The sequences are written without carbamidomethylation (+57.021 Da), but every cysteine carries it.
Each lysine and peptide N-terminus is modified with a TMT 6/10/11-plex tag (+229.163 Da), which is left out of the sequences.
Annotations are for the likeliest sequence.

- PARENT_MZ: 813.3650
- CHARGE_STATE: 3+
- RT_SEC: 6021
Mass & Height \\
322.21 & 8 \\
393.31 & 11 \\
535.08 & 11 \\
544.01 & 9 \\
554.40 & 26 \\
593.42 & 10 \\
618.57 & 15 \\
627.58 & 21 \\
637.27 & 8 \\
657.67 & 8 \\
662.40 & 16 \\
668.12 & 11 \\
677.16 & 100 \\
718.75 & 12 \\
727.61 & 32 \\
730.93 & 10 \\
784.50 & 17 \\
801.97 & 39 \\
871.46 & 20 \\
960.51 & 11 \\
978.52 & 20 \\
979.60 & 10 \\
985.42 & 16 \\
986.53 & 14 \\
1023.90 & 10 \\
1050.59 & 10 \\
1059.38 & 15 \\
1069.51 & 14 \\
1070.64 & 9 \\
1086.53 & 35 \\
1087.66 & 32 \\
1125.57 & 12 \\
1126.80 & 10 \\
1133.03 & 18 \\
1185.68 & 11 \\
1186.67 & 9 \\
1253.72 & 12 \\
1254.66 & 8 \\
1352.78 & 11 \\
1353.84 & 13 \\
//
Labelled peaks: 322.21 [y2] | 393.31 [y3] | 637.27 [y5] | 871.46 [y7] | 985.42 [y8] | 1086.53 [y9] | 544.01 [y9 2+] | 1185.68 [y10] | 593.42 [y10 2+] | 657.67 [y11 2+] | 730.93 [y12 2+] | 662.40 [b4] | 978.52 [b8] | 1125.57 [b9] | 1253.72 [b10] | 627.58 [b10 2+] | 1352.78 [b11] | 677.16 [b11 2+] | 727.61 [b12 2+] | 1023.90 [b17 2+] | 1059.38 [b18 2+] | 1069.51 [y9-NH3] | 960.51 [b8-H2O] | 618.57 [b10-H2O 2+] | 668.12 [b11-H2O 2+] | 784.50 [y6 or b13 2+] | 979.60 [b8 M+1] | 1070.64 [y9-NH3 M+1] | 1186.67 [y10 M+1] | 1254.66 [b10 M+1]
Match: MATEN(deam)GGSFQVTNSM(ox)DEAFR
Conf.: 90%
Mods: deamidation on N5 and oxidation on M15 | Theoretical neutral mass: 2437.0729 Da | Mass error: +0.1 ppm | Matched intensity: 73% | Backbone bonds with an ion: 10 of 19 | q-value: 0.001 | Species: Paratrimastix pyriformis | Measured neutral mass: 2437.073 Da

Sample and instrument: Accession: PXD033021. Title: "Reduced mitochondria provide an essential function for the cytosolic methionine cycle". The sample comes from Paratrimastix pyriformis. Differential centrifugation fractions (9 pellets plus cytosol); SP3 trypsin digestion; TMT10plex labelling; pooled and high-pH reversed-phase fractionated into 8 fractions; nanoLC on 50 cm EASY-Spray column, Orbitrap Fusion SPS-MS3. Sample details: material: cells; tmt channels: differential centrifugation subcellular fractions (LOPIT). The digesting enzyme was trypsin. Spectra were acquired by CID fragmentation; the instrument was Orbitrap Fusion. MS2 resolution: low (0.5 m/z tolerance).